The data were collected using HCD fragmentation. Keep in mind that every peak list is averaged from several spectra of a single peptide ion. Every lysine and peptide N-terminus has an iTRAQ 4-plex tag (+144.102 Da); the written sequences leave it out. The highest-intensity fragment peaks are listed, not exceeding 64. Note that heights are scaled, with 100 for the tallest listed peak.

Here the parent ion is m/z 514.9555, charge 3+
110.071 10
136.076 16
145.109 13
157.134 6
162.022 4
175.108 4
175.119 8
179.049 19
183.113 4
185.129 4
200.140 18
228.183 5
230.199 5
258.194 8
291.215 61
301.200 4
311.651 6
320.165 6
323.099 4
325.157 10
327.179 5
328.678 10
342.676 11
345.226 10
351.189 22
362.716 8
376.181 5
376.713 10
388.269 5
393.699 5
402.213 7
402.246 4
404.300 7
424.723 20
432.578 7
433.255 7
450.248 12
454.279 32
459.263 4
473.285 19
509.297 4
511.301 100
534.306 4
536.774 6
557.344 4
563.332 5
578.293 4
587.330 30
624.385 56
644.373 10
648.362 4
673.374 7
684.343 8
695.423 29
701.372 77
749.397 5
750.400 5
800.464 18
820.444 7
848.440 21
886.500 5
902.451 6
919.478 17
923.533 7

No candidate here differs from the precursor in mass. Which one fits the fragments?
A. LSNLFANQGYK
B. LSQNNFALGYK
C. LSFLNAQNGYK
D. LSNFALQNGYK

Answer: B
Tally of matched b and y ions: 6 for A, 12 for B, 5 for C and 6 for D.

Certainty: confident
Fragment matches:
136.076 imm. Y
145.109 cleaved tag
157.134 int. AL-CO
185.129 int. AL
230.199 a1
258.194 b1
291.215 y1
345.226 b2
454.279 y2
473.285 b3
511.301 y3
587.330 b4
624.385 y4
673.374 a5
684.343 b5-NH3
695.423 y5
701.372 b5
820.444 a6
848.440 b6
902.451 b7-NH3
919.478 b7